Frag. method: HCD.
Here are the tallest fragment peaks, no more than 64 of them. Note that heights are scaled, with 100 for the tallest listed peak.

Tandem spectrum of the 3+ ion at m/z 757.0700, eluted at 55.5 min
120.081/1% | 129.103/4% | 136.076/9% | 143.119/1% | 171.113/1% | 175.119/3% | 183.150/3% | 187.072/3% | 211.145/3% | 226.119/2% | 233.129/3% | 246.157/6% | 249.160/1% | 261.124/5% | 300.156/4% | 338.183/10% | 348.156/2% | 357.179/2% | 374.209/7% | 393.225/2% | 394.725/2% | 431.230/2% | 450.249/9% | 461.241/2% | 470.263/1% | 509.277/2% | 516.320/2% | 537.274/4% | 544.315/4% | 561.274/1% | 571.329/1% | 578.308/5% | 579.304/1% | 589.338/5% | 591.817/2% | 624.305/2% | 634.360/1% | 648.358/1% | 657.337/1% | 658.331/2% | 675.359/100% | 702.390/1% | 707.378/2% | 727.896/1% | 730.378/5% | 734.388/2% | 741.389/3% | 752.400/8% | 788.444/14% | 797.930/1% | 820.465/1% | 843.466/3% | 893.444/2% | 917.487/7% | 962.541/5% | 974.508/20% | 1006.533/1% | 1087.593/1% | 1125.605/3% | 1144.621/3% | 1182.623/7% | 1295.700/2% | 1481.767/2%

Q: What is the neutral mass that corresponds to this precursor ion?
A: By the relation M = (m/z − 1.00728) × 3, M is 2268.188 Da.

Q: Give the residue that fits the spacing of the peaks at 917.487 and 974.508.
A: For a gap of 57.021, the match is glycine (G), with residue mass 57.021.

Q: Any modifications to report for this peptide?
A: No modification to report.

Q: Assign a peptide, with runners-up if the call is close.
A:
* KSPYLYPLYGLGELPQGFAR | 99%

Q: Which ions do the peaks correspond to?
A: 175.119 is y1, 246.157 is y2, 393.225 is y3, 450.249 is y4, 578.308 is y5, 675.359 is y6, 338.183 is y6^2, 788.444 is y7, 394.725 is y7^2, 917.487 is y8, 974.508 is y9, 1087.593 is y10, 1144.621 is y11, 589.338 is b5, 752.400 is b6, 962.541 is b8, 1125.605 is b9, 1182.623 is b10, 591.817 is b10^2, 1295.700 is b11, 648.358 is b11^2, 1481.767 is b13, 741.389 is b13^2, 797.930 is b14^2, 561.274 is y5-NH3, 658.331 is y6-NH3, 571.329 is b5-H2O, 734.388 is b6-H2O, 143.119 is internal GL-CO, 171.113 is internal GL, 183.150 is internal PL-CO, 187.072 is internal GE, 211.145 is internal PL, 226.119 is internal PQ, 233.129 is internal PY-CO, 261.124 is internal PY, 300.156 is internal LGE, 348.156 is internal SPY, 357.179 is internal GLGE, 374.209 is internal PYL, 431.230 is internal PLYG, 461.241 is internal SPYL, 537.274 is internal PYLY, 544.315 is internal PLYGL, 120.081 is immonium F, 136.076 is immonium Y